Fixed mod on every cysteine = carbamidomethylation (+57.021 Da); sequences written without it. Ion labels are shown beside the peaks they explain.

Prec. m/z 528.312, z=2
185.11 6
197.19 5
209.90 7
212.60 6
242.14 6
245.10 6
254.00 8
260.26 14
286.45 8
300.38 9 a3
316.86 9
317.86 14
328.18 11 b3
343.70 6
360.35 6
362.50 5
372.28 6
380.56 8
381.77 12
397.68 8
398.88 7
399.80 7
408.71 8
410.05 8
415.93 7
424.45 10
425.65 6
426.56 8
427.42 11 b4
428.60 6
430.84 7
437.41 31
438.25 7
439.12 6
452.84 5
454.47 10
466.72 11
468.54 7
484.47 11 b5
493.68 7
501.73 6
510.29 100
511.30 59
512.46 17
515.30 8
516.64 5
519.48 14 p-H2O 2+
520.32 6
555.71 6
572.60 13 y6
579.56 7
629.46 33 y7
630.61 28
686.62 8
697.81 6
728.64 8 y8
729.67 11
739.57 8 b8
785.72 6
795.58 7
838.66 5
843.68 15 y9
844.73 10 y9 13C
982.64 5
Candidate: LVDVGAALAAR
Confidence in the match: near certain, 98%
Molecular formula: C46H82N14O14
Bonds covered: 5 of 10
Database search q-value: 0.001
Taxon: Streptomyces lividans
Neutral mass: 1054.609 Da
Residues the ladder does not order: L1-V2, A6-L8, A9-R11

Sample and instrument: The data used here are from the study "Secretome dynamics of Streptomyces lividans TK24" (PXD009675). The biological material was derived from Streptomyces lividans TK24. Conditions of this sample: strain: TK24; material: culture supernatant (secretome); medium: minimal medium; time: late-log exponential phase; method: in-solution digestion. Digestion enzyme: trypsin. Fragmentation type: CID. Fragment masses are of low resolution, good to about 0.5 m/z.